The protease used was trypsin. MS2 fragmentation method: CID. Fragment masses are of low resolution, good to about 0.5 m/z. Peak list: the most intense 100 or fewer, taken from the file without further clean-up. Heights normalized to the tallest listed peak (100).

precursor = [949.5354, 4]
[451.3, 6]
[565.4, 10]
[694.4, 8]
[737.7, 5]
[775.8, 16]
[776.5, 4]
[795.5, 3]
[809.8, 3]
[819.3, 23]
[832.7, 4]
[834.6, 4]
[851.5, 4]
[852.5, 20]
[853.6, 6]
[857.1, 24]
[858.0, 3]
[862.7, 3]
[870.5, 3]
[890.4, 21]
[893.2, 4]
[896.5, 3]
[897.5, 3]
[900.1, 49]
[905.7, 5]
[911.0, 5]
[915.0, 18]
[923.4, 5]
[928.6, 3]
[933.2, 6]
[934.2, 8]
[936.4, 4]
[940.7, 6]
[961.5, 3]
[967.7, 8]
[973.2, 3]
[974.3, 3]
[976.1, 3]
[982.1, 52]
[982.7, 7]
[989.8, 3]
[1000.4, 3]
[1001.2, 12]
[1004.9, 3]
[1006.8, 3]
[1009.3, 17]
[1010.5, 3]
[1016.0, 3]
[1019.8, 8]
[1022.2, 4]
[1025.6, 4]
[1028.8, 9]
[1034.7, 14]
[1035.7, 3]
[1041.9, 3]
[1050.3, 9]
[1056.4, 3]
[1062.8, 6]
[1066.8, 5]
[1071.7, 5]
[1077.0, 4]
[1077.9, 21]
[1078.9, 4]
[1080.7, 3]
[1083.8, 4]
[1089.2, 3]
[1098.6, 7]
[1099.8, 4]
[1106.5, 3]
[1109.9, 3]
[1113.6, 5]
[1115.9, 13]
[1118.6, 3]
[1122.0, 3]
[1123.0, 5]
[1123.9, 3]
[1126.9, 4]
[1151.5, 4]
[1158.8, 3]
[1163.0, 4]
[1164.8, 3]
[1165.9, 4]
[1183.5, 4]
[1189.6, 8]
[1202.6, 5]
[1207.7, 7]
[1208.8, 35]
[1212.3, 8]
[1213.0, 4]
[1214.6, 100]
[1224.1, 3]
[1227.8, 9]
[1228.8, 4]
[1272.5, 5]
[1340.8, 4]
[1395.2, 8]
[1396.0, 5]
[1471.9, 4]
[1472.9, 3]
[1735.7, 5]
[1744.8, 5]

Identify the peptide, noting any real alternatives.
1. (+304.21)-LNVTEQEK(+304.21)IDK(+304.21)LMIEMDGTENK(+304.21) (prob. 0.99)

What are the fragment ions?
982.1 b(17)(3+), 900.1 b(15)(3+), 857.1 b(14)(3+), 819.3 b(13)(3+), 890.4 b(10)(2+), 1077.9 b(20)(3+), 852.5 y(5), 1009.3 y(12)(2+), 775.8 b(12)(3+) or b(8)(2+), 1034.7 b(19)(3+), 1115.9 b(21)(3+), 1001.2 b(18)(3+), 565.4 y(2), 1227.8 y(8) or b(13)(2+), 694.4 y(3), 967.7 y(6), 1098.6 y(7), 853.6 y(5) iso1, 1099.8 y(7) iso1, 1340.8 y(9), 1118.6 b(7), 795.5 y(4)

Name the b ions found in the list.
b7, b10, b13, b14, b15, b17, b18, b19, b20 and b21.

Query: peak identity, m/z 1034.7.
mz=1034.7; ion=b(19)(3+); description=the first 19 residues (LNVTEQEKIDKLMIEMDGT), charge 3+

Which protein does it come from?
Alpha-enolase (ENO1, P06733), residues 82 to 103.